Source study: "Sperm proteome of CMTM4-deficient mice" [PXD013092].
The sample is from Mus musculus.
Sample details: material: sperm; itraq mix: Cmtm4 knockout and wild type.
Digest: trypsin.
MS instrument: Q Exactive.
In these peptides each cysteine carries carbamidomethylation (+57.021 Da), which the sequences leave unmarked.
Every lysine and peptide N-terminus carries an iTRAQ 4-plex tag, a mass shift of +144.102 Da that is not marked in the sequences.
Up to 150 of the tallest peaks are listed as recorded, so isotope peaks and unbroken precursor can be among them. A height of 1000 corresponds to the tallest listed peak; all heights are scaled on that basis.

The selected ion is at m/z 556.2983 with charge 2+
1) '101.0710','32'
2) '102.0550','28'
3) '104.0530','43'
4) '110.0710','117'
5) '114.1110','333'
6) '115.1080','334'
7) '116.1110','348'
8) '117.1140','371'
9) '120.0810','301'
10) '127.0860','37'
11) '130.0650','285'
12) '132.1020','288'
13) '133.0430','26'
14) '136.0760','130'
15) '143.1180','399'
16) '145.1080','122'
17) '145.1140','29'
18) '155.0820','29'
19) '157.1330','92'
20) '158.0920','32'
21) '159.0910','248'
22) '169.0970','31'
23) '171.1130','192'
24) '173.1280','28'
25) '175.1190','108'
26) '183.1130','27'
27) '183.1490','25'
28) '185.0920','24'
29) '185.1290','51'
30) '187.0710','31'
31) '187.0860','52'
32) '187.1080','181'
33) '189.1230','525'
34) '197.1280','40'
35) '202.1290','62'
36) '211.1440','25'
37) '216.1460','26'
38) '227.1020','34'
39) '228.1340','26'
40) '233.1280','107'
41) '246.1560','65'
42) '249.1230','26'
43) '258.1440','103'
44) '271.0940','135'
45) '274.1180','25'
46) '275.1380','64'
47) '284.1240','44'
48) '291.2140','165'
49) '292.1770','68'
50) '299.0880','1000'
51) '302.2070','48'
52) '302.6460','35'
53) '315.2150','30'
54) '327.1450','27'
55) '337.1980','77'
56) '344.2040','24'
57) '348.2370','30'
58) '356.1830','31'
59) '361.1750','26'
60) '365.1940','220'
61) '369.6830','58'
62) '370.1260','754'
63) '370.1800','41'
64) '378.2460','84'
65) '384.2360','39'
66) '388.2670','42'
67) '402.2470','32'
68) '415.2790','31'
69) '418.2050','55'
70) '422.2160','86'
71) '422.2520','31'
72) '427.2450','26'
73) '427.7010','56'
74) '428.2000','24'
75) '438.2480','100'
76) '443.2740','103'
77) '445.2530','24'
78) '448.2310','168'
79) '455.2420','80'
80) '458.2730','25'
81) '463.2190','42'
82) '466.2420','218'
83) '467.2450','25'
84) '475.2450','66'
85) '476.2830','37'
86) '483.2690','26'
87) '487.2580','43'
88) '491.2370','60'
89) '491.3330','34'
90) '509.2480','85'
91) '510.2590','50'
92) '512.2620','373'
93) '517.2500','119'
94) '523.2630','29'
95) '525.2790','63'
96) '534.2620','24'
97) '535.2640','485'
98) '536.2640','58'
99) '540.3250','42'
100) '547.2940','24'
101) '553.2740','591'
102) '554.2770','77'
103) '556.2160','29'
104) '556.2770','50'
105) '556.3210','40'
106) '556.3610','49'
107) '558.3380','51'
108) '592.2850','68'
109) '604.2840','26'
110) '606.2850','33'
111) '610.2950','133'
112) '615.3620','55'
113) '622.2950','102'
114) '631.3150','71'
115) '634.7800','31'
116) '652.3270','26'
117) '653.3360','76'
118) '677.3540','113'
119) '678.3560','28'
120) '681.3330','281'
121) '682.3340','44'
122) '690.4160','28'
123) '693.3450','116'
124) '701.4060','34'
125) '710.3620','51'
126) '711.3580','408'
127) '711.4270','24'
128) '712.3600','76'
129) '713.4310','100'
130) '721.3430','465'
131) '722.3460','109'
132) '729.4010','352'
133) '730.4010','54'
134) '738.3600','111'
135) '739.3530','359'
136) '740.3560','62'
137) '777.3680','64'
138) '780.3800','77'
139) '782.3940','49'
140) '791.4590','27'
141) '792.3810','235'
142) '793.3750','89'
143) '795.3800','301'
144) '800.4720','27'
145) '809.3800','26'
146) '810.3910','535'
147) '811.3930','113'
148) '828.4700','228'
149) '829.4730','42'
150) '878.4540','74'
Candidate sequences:
- GYTSWAIGL (confidence 0.99)
Modified residues: only the fixed ones
Elemental formula: C50[13C]3H78N11[15N]O14
Precursor error: -1.0 ppm
Bond coverage: 8 of 8
Observed mass: 1110.582 Da
Termini: one end was not made by the enzyme
Residues whose order the peaks leave open: none
Matched peaks:
- 553.2740: b4
- 810.3910: b6
- 189.1230: y2
- 535.2640: b4-H2O
- 721.3430: b5-H2O
- 711.3580: a5
- 117.1140: tag reporter
- 739.3530: b5
- 116.1110: tag reporter
- 115.1080: tag reporter
- 114.1110: tag reporter
- 132.1020: y1
- 159.0910: W immonium
- 792.3810: b6-H2O
- 365.1940: b2
- 466.2420: b3
- 171.1130: y2-H2O
- 448.2310: b3-H2O
- 136.0760: Y immonium
- 145.1080: tag ion
- 811.3930: b6 isotope
- 722.3460: b5-H2O isotope
- 438.2480: a3
- 337.1980: a2
- 554.2770: b4 isotope
- 712.3600: a5 isotope
- 525.2790: a4
- 740.3560: b5 isotope
- 202.1290: b1
- 536.2640: b4-H2O isotope
- 782.3940: a6
- 302.2070: y3
- 467.2450: b3 isotope
- 547.2940: precursor-H2O 2+